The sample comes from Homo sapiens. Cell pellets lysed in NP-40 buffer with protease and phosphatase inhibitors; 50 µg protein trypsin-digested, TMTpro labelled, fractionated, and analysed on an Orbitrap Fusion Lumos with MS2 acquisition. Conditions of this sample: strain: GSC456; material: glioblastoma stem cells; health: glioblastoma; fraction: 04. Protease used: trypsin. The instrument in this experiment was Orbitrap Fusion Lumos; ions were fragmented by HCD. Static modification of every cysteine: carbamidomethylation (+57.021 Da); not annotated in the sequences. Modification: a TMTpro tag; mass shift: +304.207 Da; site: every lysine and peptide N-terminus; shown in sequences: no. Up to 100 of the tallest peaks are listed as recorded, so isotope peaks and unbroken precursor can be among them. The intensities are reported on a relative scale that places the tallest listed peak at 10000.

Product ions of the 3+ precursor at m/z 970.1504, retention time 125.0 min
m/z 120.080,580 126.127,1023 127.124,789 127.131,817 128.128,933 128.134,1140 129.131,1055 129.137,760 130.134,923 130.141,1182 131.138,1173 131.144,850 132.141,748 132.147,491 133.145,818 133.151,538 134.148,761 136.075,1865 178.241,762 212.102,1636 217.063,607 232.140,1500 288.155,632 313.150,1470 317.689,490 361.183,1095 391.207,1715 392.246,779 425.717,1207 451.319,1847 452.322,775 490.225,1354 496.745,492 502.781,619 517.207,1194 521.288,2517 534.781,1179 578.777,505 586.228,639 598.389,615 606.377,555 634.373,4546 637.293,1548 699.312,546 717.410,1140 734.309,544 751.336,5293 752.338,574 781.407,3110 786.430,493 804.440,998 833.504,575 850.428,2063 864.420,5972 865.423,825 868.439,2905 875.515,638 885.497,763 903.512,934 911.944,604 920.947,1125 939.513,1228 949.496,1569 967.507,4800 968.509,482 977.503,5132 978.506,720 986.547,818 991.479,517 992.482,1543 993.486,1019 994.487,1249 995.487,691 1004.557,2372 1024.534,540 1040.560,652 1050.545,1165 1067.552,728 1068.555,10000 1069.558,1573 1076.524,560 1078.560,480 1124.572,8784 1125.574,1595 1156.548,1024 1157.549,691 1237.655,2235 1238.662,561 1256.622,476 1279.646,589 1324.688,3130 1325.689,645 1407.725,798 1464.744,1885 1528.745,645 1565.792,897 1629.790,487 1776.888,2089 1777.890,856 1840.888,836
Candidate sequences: {"SELM[Oxidation]SVTPNTGM[Oxidation]SLFIINFEEGR": "99%"}
PTMs: oxidation on M4 and oxidation on M12 | Elemental formula: C120[13C]7H203N29[15N]2O42S2 | Precursor mass error: -0.9 ppm | Protein: Fructose-2,6-bisphosphatase TIGAR (TIGAR, Q9NQ88)
Peaks accounted for: b7 1068.555, y9 1124.572, y7 864.420, y6 751.336, y8 977.503, b6 967.507, b3 634.373, y11 1324.688, b4 781.407, b5 868.439, b2 521.288, b7-CH4SO 1004.557, y10 1237.655, y16-CH4SO 1776.888, b5-H2O 850.428, y13-CH4SO 1464.744, int PN 212.102, y9 iso1 1125.574, b7 iso1 1069.558, b6-H2O 949.496, y5 637.293, y2 232.140, int TPN 313.150, y4 490.225, a6 939.513, int PNTGM[Oxidation] 517.207, reporter 130.141, reporter 131.138, b7-H2O 1050.545, reporter 128.134, b4-CH4SO 717.410, y16++ 920.947, y3 361.183, reporter 129.131, reporter 126.127, b5-CH4SO 804.440, b6-CH4SO 903.512, reporter 128.128, reporter 130.134, y14-CH4SO 1565.792, y16-CH4SO iso1 1777.890, reporter 131.144, y16 1840.888, y7 iso1 865.423, reporter 133.145, reporter 127.131, y12-CH4SO 1407.725, reporter 127.124, b1 392.246, reporter 134.148, reporter 129.137, reporter 132.141, y8 iso1 978.506, a7 1040.560, y11 iso1 1325.689, y13 1528.745, int SVT 288.155, y16-H2O++ 911.944, b9 1279.646, immonium F 120.080, y6 iso1 752.338, y10 iso1 1238.662, a3 606.377, y6-NH3 734.309, reporter 133.151, reporter 132.147, y14 1629.790, b6 iso1 968.509